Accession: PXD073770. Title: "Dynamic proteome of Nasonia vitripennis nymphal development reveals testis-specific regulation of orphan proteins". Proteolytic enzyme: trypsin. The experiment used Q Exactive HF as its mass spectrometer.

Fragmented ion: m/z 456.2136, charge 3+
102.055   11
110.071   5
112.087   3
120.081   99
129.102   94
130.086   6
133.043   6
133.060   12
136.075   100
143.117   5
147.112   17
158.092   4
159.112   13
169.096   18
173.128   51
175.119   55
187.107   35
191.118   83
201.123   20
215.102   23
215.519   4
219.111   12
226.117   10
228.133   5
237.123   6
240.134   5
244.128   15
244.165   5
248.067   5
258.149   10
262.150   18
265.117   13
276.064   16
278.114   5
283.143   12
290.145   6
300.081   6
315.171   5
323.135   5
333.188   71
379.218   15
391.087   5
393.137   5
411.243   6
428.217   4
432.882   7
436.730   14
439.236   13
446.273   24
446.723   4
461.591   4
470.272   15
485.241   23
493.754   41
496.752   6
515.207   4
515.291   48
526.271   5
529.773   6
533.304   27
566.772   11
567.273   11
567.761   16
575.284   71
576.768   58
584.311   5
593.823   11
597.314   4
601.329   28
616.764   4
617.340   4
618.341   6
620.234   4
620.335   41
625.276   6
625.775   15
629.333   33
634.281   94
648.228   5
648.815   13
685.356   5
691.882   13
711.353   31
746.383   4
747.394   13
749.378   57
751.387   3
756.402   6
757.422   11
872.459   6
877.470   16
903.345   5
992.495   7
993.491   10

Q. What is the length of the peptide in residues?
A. Number of residues: 12.

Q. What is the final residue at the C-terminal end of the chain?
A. R, arginine.

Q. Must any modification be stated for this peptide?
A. Yep: carbamidomethylation on C3.

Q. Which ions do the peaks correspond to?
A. 175.119 is y(1) | 262.150 is y(2) | 333.188 is y(3) | 446.273 is y(4) | 533.304 is y(5) | 620.335 is y(6) | 749.378 is y(7) | 877.470 is y(8) | 439.236 is y(8)++ | 992.495 is y(9) | 496.752 is y(9)++ | 576.768 is y(10)++ | 634.281 is y(11)++ | 215.102 is b(2) | 158.092 is y(1)-NH3 | 515.291 is y(5)-H2O | 258.149 is y(5)-H2O++ | 567.761 is y(10)-H2O++ | 625.276 is y(11)-H2O++ | 903.345 is b(8)-H2O | 187.107 is a(2) | 102.055 is imm. E | 112.087 is imm. R-NH3 | 133.043 is imm. C(cam)

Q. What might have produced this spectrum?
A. VDC[Carbamidomethyl]DKESSIASR (confidence 0.99)

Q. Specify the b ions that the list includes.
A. b2.